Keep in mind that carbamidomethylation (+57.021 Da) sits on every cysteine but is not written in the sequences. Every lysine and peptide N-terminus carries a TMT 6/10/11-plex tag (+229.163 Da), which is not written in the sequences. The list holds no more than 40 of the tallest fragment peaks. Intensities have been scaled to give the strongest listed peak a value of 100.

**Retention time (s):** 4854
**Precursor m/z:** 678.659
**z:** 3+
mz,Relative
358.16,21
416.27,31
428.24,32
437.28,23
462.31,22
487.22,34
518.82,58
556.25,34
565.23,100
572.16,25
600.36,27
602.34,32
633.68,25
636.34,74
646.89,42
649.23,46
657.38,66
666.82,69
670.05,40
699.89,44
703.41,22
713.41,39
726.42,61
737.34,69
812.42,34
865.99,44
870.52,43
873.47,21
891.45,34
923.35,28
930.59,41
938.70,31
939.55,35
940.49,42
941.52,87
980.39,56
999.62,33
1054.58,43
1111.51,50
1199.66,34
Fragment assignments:
565.23	y4
636.34	y5 +A
737.34	y6 +T
923.35	y7 +W
462.31	y7++
980.39	y8 +G
572.16	y9++ +Y
602.34	b3 +CIV
703.41	b4 +T
891.45	b6 +ST
1054.58	b7 +Y
1111.51	b8 +G
556.25	b8++
649.23	b9++ +W
699.89	b10++ +T
865.99	b13++ +ANM[Oxidation]
930.59	b14++ +E
873.47	b6-H2O
518.82	b7-H2O++
726.42	b11-H2O++
Candidates: {"CIVTSTYGWTANM[Oxidation]ER": "high, 99%"}
Mods: oxidation on M13
Elemental formula: C84[13C]4H137N22[15N]O28S2
Monoisotopic mass: 2032.9549 Da
Intensity explained: 53%
Observed mass: 2032.955 Da
Specificity: one end was not made by the enzyme

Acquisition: The sample is from Homo sapiens. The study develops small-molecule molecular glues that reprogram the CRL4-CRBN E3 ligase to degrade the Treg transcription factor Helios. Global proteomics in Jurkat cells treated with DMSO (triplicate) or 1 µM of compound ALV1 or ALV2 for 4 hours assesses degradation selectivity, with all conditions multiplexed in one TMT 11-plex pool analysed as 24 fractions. Recorded for this sample: run type: fraction series; strain: Jurkat; material: cells; health: T-cell acute lymphoblastic leukemia cell line; time: 4 hours; tmt channels: vehicle (DMSO) x3, ALV1 1 µM, ALV2 1 µM; fraction: 6. Protease for the digest: trypsin. Acquisition details: instrument Orbitrap Fusion Lumos, fragmentation CID. Fragment m/z values are accurate only to about 0.5.